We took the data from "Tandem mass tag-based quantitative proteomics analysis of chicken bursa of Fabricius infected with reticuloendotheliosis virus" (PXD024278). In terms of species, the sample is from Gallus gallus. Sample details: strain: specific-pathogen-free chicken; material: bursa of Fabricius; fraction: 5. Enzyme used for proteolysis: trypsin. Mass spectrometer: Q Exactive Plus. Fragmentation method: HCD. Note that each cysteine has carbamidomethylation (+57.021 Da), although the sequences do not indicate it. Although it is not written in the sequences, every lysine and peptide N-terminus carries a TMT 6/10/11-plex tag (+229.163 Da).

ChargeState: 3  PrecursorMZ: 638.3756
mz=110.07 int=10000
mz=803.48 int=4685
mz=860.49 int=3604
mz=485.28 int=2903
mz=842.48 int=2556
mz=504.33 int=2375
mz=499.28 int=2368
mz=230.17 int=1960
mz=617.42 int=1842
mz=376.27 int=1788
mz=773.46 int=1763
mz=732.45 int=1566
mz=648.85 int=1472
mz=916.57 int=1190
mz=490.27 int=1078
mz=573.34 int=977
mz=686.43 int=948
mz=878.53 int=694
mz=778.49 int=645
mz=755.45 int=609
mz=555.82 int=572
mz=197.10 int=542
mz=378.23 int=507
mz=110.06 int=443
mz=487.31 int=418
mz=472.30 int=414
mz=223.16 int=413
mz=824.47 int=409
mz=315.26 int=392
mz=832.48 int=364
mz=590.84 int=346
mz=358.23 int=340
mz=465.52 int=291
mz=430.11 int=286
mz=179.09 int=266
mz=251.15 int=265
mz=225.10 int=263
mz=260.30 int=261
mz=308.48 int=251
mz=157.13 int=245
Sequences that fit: {"IETLSSHIADIQK": 0.99}
Modifications: only the fixed ones
Chemical formula: C79[13C]8H147N19[15N]2O26
Monoisotopic mass: 1912.1035 Da
Precursor mass error: +0.8 ppm
Matched intensity: 84%
Protein match: Lamin-B1 (LMNB1, P14731)
Protein positions: 299-311
Organism: Gallus gallus
Observed mass: 1912.105 Da
Fragment matches: 110.07 [Imm-H]; 803.48 [y(5)]; 860.49 [b(6)]; 842.48 [b(6)-H2O]; 504.33 [y(2)]; 499.28 [b(7)++]; 230.17 [cleaved tag]; 617.42 [y(3)]; 376.27 [y(1)]; 773.46 [b(5)]; 732.45 [y(4)]; 648.85 [b(10)++]; 916.57 [y(6)]; 490.27 [b(7)-H2O++]; 573.34 [b(3)]; 686.43 [b(4)]; 755.45 [b(5)-H2O]; 555.82 [b(8)++]; 197.10 [SH-CO internal]; 487.31 [y(2)-NH3]; 472.30 [b(2)]; 223.16 [HI-CO internal]; 315.26 [a(1)]; 251.15 [HI internal]; 225.10 [SH internal]